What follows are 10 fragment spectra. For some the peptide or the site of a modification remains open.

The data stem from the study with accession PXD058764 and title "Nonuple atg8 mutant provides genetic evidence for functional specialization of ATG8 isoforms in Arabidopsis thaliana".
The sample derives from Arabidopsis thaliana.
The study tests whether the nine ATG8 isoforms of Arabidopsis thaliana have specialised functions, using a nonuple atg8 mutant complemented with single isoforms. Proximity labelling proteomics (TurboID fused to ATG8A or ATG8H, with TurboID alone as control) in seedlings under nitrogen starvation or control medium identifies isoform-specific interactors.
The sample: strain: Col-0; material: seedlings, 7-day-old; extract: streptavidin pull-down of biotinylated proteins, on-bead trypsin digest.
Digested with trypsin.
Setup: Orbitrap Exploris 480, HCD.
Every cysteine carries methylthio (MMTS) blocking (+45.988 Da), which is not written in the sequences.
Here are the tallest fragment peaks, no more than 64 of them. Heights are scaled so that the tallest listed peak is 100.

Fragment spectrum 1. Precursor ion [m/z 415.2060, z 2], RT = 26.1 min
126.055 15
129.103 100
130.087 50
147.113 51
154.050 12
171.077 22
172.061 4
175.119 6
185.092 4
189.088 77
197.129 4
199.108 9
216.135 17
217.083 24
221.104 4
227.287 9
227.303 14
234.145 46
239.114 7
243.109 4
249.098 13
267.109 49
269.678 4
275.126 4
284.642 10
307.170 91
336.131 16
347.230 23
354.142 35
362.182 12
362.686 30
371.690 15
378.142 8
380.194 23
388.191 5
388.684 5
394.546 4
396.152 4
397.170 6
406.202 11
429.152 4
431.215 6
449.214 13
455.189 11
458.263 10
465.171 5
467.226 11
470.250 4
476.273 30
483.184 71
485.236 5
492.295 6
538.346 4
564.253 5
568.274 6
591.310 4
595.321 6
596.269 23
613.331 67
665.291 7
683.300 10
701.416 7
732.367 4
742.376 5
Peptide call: SEHEISK (99%)
Modified residues: none
Error: -0.4 ppm
Intensity explained: 83%
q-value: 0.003
Ion assignments: 129.103: y1-H2O; 307.170: y5++; 189.088: a2; 483.184: b4; 613.331: y5; 147.113: y1; 130.087: y1-NH3; 267.109: int EH; 234.145: y2; 354.142: b3; 362.686: y6-H2O++; 476.273: y4; 217.083: b2; 380.194: int HEI; 596.269: b5; 347.230: y3; 216.135: y2-H2O; 336.131: b3-H2O; 371.690: y6++; 249.098: int EH-H2O; 362.182: int HEI-H2O; 467.226: int HEIS; 406.202: precursor-H2O++; 455.189: a4; 683.300: b6; 458.263: y4-H2O; 378.142: int EHE-H2O; 665.291: b6-H2O; 239.114: int EH-CO; 595.321: y5-H2O; 568.274: a5; 742.376: y6; 465.171: b4-H2O; 396.152: int EHE

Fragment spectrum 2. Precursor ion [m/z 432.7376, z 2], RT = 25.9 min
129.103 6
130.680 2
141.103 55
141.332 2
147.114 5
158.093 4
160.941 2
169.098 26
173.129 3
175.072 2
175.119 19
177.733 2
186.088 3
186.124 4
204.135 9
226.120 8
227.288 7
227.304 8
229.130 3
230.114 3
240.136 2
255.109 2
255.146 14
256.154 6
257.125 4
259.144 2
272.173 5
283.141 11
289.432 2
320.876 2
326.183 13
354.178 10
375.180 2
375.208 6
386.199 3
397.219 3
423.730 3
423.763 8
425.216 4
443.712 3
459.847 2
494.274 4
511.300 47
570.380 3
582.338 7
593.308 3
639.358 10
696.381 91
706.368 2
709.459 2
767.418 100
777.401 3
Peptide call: PAGGAPAAPR (90%)
Modified residues: none
Error: -0.8 ppm
Intensity explained: 81%
Ion assignments: 767.418: y9; 696.381: y8; 141.103: a2; 511.300: y5; 169.098: b2; 175.119: y1; 255.146: y2-NH3; 326.183: y3-NH3; 283.141: b4; 639.358: y7; 354.178: b5; 226.120: b3; 582.338: y6; 256.154: y5++; 272.173: y2; 158.093: y1-NH3; 494.274: y5-NH3; 257.125: int AGGA; 397.219: y4-NH3; 186.088: int AGG; 593.308: b8; 423.730: precursor-H2O++; 240.136: int APA

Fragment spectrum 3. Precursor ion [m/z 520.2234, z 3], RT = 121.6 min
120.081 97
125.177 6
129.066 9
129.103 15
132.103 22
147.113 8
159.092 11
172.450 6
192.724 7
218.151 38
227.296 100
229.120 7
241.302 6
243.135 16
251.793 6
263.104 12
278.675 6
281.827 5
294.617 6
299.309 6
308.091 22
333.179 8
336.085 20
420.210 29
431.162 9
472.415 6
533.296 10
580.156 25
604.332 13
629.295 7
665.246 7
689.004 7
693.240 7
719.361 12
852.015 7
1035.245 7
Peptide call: CWEDIFDAISN(+0.98)AK (99%)
Modified residues: deamidation on N11
Error: +0.3 ppm
Intensity explained: 59%
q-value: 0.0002
Ion assignments: 120.081: imm. F; 218.151: y2; 420.210: y4; 580.156: b4; 308.091: a2; 336.085: b2; 129.103: y1-H2O; 604.332: y6; 719.361: y7; 263.104: int FD; 159.092: imm. W; 533.296: y5; 333.179: y3; 147.113: y1; 693.240: b5; 229.120: int DI; 665.246: a5

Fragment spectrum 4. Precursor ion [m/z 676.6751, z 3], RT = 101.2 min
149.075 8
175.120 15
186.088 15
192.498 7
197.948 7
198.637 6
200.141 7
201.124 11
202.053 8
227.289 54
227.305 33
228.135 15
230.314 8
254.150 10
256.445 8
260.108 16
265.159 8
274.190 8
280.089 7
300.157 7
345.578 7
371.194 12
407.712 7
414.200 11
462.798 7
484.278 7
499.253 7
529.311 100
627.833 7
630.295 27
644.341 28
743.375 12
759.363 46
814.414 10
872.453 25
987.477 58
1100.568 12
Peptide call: MQAGELIANLDLDDPSAVR (99%)
Modified residues: none
Error: +2.0 ppm
Intensity explained: 67%
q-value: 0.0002
Ion assignments: 529.311: y5; 987.477: y9; 759.363: y7; 644.341: y6; 630.295: b6; 872.453: y8; 260.108: b2; 186.088: int AN; 175.120: y1; 228.135: int NL; 743.375: b7; 371.194: int AGEL; 1100.568: y10; 414.200: int ANLD; 814.414: b8; 274.190: y2; 265.159: y5++; 200.141: int NL-CO; 300.157: int GEL

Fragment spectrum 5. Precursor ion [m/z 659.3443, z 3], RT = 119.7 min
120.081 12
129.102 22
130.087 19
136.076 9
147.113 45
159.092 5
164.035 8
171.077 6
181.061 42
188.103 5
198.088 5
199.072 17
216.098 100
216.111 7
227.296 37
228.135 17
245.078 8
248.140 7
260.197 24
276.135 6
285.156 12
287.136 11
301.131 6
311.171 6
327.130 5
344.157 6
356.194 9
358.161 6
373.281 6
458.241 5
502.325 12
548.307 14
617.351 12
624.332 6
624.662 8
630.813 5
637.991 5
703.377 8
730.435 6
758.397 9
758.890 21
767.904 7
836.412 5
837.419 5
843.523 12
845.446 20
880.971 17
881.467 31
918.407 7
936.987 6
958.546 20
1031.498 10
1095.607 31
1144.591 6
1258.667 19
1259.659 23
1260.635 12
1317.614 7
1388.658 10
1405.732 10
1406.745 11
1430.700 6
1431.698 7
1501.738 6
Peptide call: SQAGVQFYHDLIDELIK (99%)
Modified residues: none
Error: +3.0 ppm
Intensity explained: 71%
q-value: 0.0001
Ion assignments: 216.098: b2; 147.113: y1; 881.467: y15++ isotope; 1095.607: y9; 260.197: y2; 129.102: y1-H2O; 758.890: y12-NH3++; 958.546: y8; 845.446: y14++; 1258.667: y10; 130.087: y1-NH3; 880.971: y15++; 228.135: int VQ; 199.072: b2-NH3; 548.307: y9++; 120.081: imm. F; 285.156: int GVQ; 502.325: y4; 617.351: y5; 843.523: y7; 287.136: b3; 1406.745: y11 isotope; 1405.732: y11; 758.397: y12-H2O++; 356.194: int QAGV; 136.076: imm. Y; 703.377: y11++; 245.078: int DE; 248.140: int QF-CO; 373.281: y3; 301.131: int YH; 730.435: y6; 344.157: b4; 358.161: int IDE; 276.135: int QF; 327.130: b4-NH3; 198.088: b2-H2O; 188.103: a2

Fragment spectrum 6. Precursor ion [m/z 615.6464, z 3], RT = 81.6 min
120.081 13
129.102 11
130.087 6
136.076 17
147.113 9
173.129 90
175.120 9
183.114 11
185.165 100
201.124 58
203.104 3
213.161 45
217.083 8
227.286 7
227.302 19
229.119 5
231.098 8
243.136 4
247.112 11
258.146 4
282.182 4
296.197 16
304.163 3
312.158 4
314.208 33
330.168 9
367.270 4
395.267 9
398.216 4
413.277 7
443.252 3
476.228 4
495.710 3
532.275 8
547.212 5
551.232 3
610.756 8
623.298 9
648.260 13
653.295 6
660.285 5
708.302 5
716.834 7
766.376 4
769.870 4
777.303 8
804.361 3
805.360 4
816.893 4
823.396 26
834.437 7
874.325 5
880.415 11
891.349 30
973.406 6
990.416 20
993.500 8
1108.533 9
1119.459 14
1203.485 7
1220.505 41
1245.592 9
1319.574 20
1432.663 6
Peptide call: LVTVIVTEVNETCNHK (99%)
Modified residues: only the fixed ones
Error: +0.1 ppm
Intensity explained: 74%
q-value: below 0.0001
Ion assignments: 185.165: a2; 173.129: int VT-CO; 201.124: int VT; 213.161: b2; 1220.505: y10; 314.208: b3; 891.349: y7; 1319.574: y11; 990.416: y8; 296.197: b3-H2O; 1119.459: y9; 648.260: y5; 129.102: y1-H2O; 183.114: int VT-H2O; 147.113: y1; 395.267: b4-H2O; 330.168: int VTE; 610.756: y10++; 231.098: int TE; 777.303: y6; 413.277: b4; 1203.485: y10-NH3; 716.834: y12++; 130.087: y1-NH3; 1432.663: y12; 547.212: y4; 229.119: int EV; 874.325: y7-NH3; 660.285: y11++; 816.893: y14++; 312.158: int VTE-H2O; 398.216: y3; 443.252: int IVTE; 203.104: int TE-CO; 551.232: y9-H2O++; 495.710: y8++

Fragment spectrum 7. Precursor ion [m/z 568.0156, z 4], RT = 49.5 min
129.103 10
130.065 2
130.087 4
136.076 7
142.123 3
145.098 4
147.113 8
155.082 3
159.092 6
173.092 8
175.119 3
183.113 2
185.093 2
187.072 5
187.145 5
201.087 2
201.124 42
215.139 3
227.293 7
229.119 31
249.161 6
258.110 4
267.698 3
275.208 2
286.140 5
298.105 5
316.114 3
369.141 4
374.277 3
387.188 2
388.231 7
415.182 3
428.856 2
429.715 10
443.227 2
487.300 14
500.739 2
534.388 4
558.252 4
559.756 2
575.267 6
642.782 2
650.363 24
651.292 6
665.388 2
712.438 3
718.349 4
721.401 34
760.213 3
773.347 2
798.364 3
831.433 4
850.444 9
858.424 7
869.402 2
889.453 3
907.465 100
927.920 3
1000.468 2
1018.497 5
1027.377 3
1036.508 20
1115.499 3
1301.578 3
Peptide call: LTAEGGET(-18.01)GAVWDDGSHDDVKK (25%); or LTAEGGE(-18.01)TGAVWDDGSHDDVKK (10%)
Ion assignments under the best match: 129.103: y1-H2O; 147.113: y1; 651.292: y11++; 159.092: imm. W; 187.145: a2; 130.087: y1-NH3; 558.252: y10++; 1115.499: y10; 374.277: y3; 1301.578: y11; 215.139: b2; 798.364: b9; 927.920: y18++; 1000.468: y9; 500.739: y9++; 443.227: y8++; 642.782: y11-NH3++; 869.402: b10; 275.208: y2

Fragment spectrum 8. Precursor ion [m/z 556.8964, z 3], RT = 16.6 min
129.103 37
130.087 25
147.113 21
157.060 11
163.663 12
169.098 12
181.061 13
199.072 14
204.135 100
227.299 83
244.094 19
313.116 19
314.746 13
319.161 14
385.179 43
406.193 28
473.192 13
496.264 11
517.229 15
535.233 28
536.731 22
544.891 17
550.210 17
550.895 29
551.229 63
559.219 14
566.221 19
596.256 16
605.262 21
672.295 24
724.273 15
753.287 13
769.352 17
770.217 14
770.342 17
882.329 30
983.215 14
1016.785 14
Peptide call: ENSEHDSTPHESN(+0.98)GK (99%)
Modified residues: deamidation on N13
Error: +0.9 ppm
Intensity explained: 68%
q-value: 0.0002
Ion assignments: 204.135: y2; 551.229: precursor-NH3+++; 385.179: y7++; 129.103: y1-H2O; 882.329: b8-H2O; 550.895: precursor-H2O+++; 406.193: y4; 535.233: y5; 130.087: y1-NH3; 672.295: y6; 536.731: y10++; 605.262: y11++; 147.113: y1; 244.094: b2; 566.221: int PHESN(+0.98); 313.116: b3-H2O; 769.352: y7; 596.256: y11-H2O++; 517.229: y5-H2O; 724.273: b13-H2O++; 559.219: b10-NH3++; 319.161: y3

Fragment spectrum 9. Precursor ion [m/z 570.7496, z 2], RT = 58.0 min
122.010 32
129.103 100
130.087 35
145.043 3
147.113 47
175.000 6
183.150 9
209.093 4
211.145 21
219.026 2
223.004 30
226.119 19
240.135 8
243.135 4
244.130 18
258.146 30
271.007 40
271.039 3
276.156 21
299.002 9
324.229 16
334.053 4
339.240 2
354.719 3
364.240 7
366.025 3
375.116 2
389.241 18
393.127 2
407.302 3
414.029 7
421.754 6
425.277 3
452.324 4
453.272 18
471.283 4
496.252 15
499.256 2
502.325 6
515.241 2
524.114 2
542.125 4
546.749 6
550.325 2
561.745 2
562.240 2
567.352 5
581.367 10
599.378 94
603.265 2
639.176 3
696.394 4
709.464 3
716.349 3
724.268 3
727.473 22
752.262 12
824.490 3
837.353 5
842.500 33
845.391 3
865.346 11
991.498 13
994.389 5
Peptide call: CCDKPLLEK (99%)
Modified residues: only the fixed ones
Error: -0.1 ppm
Intensity explained: 85%
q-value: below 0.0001
Ion assignments: 129.103: y1-H2O; 599.378: y5; 147.113: y1; 271.007: a2; 130.087: y1-NH3; 842.500: y7; 122.010: a1; 258.146: y2-H2O; 727.473: y6; 276.156: y2; 211.145: int PL; 453.272: int PLLE; 389.241: y3; 244.130: int DK; 324.229: int PLL; 496.252: y8++; 991.498: y8; 752.262: b6; 865.346: b7; 581.367: y5-H2O; 299.002: b2; 183.150: int PL-CO; 414.029: b3; 364.240: y6++; 502.325: y4; 421.754: y7++; 994.389: b8; 837.353: a7; 452.324: int KPLL; 243.135: int LE; 542.125: b4; 639.176: b5; 709.464: y6-H2O; 824.490: y7-H2O; 724.268: a6; 339.240: int KPL; 524.114: b4-H2O; 562.240: precursor-NH3++; 393.127: int CDK; 561.745: precursor-H2O++

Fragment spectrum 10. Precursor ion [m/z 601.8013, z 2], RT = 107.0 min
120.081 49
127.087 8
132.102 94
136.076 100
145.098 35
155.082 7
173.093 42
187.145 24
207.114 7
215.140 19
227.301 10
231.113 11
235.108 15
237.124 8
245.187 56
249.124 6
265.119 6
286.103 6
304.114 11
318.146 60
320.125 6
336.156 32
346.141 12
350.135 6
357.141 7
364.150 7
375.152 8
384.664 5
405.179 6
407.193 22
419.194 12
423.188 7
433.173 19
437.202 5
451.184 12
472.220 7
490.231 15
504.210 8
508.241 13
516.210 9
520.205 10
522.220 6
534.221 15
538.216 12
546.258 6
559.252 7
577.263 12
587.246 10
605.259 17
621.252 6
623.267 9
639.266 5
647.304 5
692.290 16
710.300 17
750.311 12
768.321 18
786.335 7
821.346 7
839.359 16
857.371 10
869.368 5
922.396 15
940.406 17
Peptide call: ATYATSDFTLL (99%)
Modified residues: none
Error: +1.1 ppm
Intensity explained: 74%
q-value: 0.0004
Ion assignments: 136.076: imm. Y; 132.102: y1; 318.146: b3-H2O; 245.187: y2; 120.081: imm. F; 173.093: b2; 145.098: a2; 336.156: b3; 187.145: int TL-CO; 407.193: b4; 215.140: int TL; 710.300: b7; 940.406: b9-H2O; 839.359: b8-H2O; 692.290: b7-H2O; 235.108: int YA; 490.231: b5-H2O; 508.241: b5; 451.184: int TSDF; 346.141: int DFT-H2O; 577.263: b6-H2O; 231.113: int FT-H2O; 304.114: int TSD; 857.371: b8; 375.152: int ATSD; 237.124: int TY-CO; 207.114: int YA-CO; 423.188: int YATS; 155.082: b2-H2O; 364.150: int DFT; 249.124: int FT; 265.119: int TY; 286.103: int TSD-H2O; 350.135: int SDF; 437.202: int TYAT